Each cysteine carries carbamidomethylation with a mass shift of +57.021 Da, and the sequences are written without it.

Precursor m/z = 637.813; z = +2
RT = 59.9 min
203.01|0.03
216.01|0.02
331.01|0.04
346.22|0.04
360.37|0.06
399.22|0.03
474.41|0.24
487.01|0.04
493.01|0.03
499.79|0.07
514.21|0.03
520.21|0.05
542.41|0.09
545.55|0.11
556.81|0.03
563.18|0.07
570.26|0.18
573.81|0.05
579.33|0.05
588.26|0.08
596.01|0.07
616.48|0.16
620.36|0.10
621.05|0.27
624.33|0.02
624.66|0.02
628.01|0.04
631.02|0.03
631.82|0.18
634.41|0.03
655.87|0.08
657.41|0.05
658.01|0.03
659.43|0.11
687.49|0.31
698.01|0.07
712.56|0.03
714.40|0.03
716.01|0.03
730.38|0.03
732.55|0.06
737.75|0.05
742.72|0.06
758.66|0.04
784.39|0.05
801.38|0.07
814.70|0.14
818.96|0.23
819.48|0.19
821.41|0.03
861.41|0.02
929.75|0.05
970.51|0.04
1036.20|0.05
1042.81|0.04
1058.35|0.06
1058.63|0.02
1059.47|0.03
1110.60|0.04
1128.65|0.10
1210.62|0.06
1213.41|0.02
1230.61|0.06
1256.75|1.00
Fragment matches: y4 (474.41); y5 +A (545.55); y6 +A (616.48); y7 +A (687.49); y8 +A (758.66); y10 +NG (929.75); y11 +E (1058.63); b3 +DTE (346.22); b6 +NGA (588.26); b7 +A (659.43); b8 +A (730.38); b9 +A (801.38); b12 +DVL (1128.65); b6-18 (570.26); b9-17 (784.39); b12-18 (1110.60)
Candidates, best first: {"DTENGAAAADVLK": "99%"}
PTMs: none | Formula: C52H87N15O22 | Calculated monoisotopic mass: 1273.6150 Da | Matched intensity: 29% | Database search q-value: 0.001 | From protein: Uncharacterized protein (dnl_43570, A0A975BAY4) | Precursor neutral mass: 1273.611 Da | Order not shown by the fragments: D1-T2, N4-G5, D10-L12

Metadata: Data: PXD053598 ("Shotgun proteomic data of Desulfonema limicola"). The sample was prepared from Desulfonema limicola str. Jadebusen. The protease here was trypsin. The mass spectrometer was Bruker Daltonics amaZon series. MS2 resolution: low (0.5 m/z tolerance).